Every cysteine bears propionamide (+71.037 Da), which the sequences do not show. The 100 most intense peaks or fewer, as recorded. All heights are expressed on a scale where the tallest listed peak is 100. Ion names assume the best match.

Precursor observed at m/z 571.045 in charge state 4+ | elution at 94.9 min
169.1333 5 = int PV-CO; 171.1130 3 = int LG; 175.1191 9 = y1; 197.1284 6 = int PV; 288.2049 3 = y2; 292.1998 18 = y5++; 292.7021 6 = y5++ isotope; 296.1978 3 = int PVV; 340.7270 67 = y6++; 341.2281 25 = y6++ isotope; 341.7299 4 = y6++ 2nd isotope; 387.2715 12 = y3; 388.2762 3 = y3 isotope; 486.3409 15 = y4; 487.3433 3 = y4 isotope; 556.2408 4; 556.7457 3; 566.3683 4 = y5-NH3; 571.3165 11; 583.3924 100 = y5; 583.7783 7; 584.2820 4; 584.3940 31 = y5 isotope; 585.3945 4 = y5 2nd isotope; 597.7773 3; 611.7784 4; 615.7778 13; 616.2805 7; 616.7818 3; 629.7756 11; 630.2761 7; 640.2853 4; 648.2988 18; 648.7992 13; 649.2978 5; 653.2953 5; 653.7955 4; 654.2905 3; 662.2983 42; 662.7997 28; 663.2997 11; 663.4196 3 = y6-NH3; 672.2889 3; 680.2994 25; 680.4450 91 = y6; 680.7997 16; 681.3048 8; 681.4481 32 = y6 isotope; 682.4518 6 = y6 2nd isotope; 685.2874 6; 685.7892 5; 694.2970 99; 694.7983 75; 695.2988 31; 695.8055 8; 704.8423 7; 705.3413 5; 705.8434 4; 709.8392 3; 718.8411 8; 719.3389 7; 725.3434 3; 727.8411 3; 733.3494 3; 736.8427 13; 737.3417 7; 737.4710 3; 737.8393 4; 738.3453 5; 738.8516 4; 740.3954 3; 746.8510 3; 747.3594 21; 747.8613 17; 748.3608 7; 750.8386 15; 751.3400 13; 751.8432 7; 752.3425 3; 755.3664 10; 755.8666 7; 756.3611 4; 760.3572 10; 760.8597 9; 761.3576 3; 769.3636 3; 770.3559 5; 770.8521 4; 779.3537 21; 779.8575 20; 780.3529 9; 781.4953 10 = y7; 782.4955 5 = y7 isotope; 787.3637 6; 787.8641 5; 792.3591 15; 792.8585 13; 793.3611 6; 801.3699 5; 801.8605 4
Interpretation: M[Oxidation]SVQPTVSLGGFEITPPVVLR, carrying a calcium ion in place of two protons (+37.947 Da) at an undetermined site
How sure: 0.90
Protein: Nucleophosmin (NPM1, P06748)
Measured neutral mass: 2280.151 Da

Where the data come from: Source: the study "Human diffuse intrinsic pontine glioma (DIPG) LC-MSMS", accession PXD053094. The sample comes from Homo sapiens. Whole-cell lysates of DIPG cells immunoprecipitated with anti-Flag affinity gel, eluates run on SDS-PAGE, Coomassie-stained bands excised, in-gel digested and analysed by LC-MS/MS on a Q Exactive HF; database search against human UniProt at 1% FDR. Experimental condition: material: anti-Flag immunoprecipitate from whole-cell lysate; extract: Flag affinity pull-down, SDS-PAGE gel bands. The proteins underwent trypsin digestion. Fragmentation was carried out by HCD, with Q Exactive HF as the instrument.